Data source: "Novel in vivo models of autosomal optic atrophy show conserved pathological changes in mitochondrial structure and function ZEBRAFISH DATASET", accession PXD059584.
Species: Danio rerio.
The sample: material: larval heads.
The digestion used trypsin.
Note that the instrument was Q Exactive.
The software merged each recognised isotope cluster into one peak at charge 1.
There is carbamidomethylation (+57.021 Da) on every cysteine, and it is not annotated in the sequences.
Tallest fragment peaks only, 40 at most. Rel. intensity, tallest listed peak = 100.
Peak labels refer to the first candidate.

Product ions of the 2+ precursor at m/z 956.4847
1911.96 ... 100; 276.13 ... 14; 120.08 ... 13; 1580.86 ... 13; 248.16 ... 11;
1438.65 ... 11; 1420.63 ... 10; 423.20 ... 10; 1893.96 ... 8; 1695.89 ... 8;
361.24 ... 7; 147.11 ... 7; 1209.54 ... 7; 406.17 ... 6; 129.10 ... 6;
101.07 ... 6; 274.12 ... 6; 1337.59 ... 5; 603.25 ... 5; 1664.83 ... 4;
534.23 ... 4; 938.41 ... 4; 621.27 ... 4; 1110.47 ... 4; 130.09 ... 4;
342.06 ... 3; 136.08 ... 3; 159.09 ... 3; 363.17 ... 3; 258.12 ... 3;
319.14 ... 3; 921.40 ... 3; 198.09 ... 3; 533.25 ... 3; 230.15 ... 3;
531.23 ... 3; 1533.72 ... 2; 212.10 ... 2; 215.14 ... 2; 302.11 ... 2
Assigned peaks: 147.11: y1; 248.16: y2; 361.24: y3; 1580.86: y14; 1695.89: y15; 1110.47: b10; 1209.54: b11; 1337.59: b12; 1438.65: b13; 1664.83: b15; 129.10: y1-H2O; 130.09: y1-NH3; 230.15: y2-H2O; 1420.63: b13-H2O; 1533.72: b14-H2O; 1911.96: p; 101.07: Q immonium; 136.08: Y immonium
Ranked matches:
#1 TDDYGRDLSSVQTLLTK (0.99)
PTMs: none
Monoisotopic mass: 1910.9585 Da
Matched intensity: 66%
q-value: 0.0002
Protein: Spectrin alpha chain, non-erythrocytic 1 (sptan1, A0A8M9PQF2)
Protein positions: 2009-2025
Precursor neutral mass: 1910.955 Da
Order not shown by the fragments: T1-D2, Y4-S10